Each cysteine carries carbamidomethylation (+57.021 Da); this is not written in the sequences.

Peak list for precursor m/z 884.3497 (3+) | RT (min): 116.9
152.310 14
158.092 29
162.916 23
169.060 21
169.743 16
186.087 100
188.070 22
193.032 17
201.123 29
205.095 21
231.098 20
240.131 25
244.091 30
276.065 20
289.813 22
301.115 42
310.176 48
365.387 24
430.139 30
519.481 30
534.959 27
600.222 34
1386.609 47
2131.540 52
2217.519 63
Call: NADMSEDMQQDAVDCATQAMEKY (prob. 0.60)
Measured neutral mass: 2650.027 Da
Annotated peaks:
186.087 → b2
310.176 → y2
1386.609 → y12
301.115 → b3
158.092 → a2
169.060 → b2-NH3

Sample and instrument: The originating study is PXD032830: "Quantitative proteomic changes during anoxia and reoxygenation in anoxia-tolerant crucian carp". Sample details: organism: Carassius carassius. Proteins were subjected to digestion with trypsin. MS/MS acquired on Q Exactive.